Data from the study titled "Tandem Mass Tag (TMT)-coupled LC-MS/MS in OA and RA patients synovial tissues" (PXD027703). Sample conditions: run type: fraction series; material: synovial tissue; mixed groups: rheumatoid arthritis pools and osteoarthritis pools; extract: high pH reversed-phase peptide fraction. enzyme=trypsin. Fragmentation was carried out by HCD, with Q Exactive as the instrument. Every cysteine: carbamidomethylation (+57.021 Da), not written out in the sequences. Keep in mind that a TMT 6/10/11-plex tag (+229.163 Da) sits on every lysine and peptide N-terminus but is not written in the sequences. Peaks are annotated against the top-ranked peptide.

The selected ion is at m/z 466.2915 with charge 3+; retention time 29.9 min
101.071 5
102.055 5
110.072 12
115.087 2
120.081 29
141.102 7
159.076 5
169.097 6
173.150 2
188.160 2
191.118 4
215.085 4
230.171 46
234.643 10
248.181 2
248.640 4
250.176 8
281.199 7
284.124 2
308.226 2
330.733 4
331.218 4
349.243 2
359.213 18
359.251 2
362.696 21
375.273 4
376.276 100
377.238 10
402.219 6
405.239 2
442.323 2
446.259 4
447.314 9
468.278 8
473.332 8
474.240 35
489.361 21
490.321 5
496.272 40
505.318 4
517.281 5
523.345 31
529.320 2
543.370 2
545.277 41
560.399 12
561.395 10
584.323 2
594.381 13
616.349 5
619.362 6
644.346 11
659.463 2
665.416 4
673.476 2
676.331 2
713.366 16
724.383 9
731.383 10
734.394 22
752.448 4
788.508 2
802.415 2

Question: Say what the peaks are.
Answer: 376.276 = y(1) | 230.171 = intact tag | 496.272 = b(2) | 362.696 = b(4)^2 | 489.361 = y(2) | 359.213 = b(1) | 110.072 = H immonium | 560.399 = y(3) | 724.383 = b(4) | 468.278 = a(2) | 102.055 = E immonium | 331.218 = a(1) | 248.640 = b(2)^2 | 673.476 = y(4) | 543.370 = y(3)-NH3 | 788.508 = y(5) | 359.251 = y(1)-NH3

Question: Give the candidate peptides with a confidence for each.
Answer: EHLDIAIK
How sure: 99%

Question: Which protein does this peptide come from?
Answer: Regulator of microtubule dynamics protein 2 (RMDN2, Q96LZ7), residues 290 to 297.